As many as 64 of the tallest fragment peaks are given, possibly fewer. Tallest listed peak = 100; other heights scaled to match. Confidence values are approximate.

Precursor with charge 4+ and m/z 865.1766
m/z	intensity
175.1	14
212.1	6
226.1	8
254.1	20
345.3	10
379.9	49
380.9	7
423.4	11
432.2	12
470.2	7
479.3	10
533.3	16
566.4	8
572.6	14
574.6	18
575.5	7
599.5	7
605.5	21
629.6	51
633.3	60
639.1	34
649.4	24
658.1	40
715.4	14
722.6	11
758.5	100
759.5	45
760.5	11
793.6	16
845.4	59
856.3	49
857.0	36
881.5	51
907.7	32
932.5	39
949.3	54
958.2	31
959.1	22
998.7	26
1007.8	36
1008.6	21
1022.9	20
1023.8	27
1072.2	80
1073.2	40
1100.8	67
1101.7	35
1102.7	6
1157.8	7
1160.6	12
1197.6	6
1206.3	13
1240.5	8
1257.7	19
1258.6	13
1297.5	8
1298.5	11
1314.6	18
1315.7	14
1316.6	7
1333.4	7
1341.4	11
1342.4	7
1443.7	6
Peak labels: 175.1 y(1) +R; 1314.6 y(11); 658.1 y(11) 2+; 1443.7 y(12) +E; 722.6 y(12) 2+; 1100.8 y(18) 2+; 881.5 b(8); 1157.8 b(10) +LY; 758.5 b(13) 2+ +TAW; 1007.8 b(17) 2+; 715.4 b(18) 3+ +E; 1297.5 y(11)-NH3; 1240.5 b(11)-H2O; 1072.2 b(18) 2+ or y(9); 1315.7 y(11) 13C
Putative IDs: {"VAAGKC(triox)FRLYTAWAYQHELEETTVPEIQR": 0.35, "anything else": 0.65}

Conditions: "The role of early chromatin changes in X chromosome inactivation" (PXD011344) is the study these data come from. Sample origin: Mus musculus. Sample conditions: strain: TX1072 female embryonic stem cell line or derived clone; material: embryonic stem cell nuclear extract; extract: anti-FLAG immunoprecipitation, on-bead digest. Digested with trypsin. The instrument in this experiment was Orbitrap Fusion; ions were fragmented by HCD. Fragment tolerance: 0.5 m/z.